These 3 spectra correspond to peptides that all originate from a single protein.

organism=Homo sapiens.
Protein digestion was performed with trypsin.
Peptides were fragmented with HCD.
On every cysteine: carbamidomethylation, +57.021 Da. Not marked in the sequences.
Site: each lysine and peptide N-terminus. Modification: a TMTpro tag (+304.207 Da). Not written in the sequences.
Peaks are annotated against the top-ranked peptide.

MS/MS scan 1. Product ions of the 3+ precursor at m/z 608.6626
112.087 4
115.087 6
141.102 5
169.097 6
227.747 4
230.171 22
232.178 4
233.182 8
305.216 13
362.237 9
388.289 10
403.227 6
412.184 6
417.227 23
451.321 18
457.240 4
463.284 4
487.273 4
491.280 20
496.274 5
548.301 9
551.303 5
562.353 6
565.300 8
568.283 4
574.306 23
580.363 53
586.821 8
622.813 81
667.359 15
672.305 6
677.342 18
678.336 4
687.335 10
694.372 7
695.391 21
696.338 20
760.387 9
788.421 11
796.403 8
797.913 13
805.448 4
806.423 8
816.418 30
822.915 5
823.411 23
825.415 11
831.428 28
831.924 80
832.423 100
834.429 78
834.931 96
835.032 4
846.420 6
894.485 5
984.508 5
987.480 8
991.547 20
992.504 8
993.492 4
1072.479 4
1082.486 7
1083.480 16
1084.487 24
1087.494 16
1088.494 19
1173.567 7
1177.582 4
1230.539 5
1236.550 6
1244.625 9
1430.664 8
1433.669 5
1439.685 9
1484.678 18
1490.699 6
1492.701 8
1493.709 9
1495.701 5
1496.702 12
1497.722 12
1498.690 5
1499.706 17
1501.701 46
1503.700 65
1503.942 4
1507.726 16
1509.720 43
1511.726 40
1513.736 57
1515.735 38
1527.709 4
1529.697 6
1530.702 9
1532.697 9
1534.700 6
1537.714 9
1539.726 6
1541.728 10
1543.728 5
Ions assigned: y1 = 451.321, y2 = 580.363, y3 = 695.391, y5 = 894.485, y6 = 991.547, y6++ = 496.274, y9++ = 667.359, b1 = 362.237, b2 = 491.280, b3 = 548.301, b4 = 677.342, b5++ = 417.227, b8++ = 565.300, b9 = 1244.625, b9++ = 622.813, b10++ = 687.335, y2-H2O = 562.353, y4-H2O = 805.448, y4-NH3 = 806.423, y4-H2O++ = 403.227, y6-H2O++ = 487.273, b5-NH3 = 816.418, b6-NH3++ = 457.240, b7-NH3 = 984.508, b10-H2O++ = 678.336, a2 = 463.284, internal-PAQN[+0.9840] = 412.184, imm(R-NH3) = 112.087, cleaved tag = 305.216
Proposed sequence: GEGERPAQN[+0.9840]EK (99%)

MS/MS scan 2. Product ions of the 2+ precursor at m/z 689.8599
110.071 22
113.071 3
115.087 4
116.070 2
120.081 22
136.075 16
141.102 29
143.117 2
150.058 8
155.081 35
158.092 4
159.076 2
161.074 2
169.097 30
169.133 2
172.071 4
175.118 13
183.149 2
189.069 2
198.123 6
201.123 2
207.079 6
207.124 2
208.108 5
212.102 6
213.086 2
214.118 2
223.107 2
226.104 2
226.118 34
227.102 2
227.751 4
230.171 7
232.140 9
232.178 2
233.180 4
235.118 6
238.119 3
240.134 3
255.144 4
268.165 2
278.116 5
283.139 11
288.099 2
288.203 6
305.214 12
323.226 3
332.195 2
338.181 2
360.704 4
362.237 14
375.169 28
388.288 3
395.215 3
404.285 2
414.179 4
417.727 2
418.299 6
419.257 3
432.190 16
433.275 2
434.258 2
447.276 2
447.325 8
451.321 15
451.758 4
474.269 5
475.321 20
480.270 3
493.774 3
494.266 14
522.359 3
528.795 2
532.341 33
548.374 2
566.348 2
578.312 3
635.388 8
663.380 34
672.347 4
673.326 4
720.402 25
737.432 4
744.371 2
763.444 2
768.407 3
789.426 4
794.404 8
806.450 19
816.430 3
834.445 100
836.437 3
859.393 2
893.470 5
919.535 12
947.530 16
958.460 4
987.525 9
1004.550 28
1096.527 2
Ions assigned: y1 = 150.058, y2 = 207.079, y3 = 278.116, y4 = 375.169, y5 = 432.190, b1 = 362.237, b2 = 475.321, b3 = 532.341, b4 = 663.380, b5 = 720.402, b6 = 834.445, b7 = 947.530, b8 = 1004.550, y2-H2O = 189.069, b6-H2O = 816.430, b8-NH3 = 987.525, a2 = 447.325, a4 = 635.388, a6 = 806.450, a7 = 919.535, internal-PA-CO = 141.102, internal-GP = 155.081, internal-PA = 169.097, internal-GN = 172.071, internal-GPA = 226.118, internal-IGP = 268.165, internal-GPAG = 283.139, cleaved tag = 305.214
Proposed sequence: GIGMGNIGPAGM (99%)

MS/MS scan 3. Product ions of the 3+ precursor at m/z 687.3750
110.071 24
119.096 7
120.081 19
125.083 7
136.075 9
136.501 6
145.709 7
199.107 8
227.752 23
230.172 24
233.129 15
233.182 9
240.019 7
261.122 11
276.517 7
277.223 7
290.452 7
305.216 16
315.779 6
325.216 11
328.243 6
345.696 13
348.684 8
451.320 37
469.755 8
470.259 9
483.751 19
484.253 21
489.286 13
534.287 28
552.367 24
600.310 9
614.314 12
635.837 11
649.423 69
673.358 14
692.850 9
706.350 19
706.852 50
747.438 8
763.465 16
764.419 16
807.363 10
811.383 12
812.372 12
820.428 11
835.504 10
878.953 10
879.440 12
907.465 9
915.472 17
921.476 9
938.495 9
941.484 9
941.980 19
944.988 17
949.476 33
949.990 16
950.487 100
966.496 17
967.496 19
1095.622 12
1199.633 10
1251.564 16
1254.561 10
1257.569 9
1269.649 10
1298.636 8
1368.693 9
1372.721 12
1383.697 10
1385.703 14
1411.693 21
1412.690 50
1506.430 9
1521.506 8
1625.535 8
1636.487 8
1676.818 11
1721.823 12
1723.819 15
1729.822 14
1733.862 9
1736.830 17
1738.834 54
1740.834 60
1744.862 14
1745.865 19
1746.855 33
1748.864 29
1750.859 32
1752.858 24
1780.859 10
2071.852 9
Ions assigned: y1 = 451.320, y2 = 552.367, y3 = 649.423, y3++ = 325.216, y4 = 763.465, b3 = 534.287, b4++ = 345.696, b6 = 966.496, b6++ = 483.751, b10 = 1411.693, b10++ = 706.350, b4-NH3 = 673.358, b5-NH3 = 820.428, b6-NH3 = 949.476, a6 = 938.495, a10 = 1383.697, imm(F) = 120.081, imm(Y) = 136.075, cleaved tag = 305.216, b6++ 13C = 484.253, b6 13C = 967.496
Proposed sequence: GGN[+0.9840]RFEPYANPTK (95%)

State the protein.
Heterogeneous nuclear ribonucleoprotein M (HNRNPM, P52272).

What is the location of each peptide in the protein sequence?
GEGERPAQNEK (38-48), GGNRFEPYANPTK (57-69), GIGMGNIGPAGM (323-334).

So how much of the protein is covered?
Of 730 residues, they cover 36 (5%).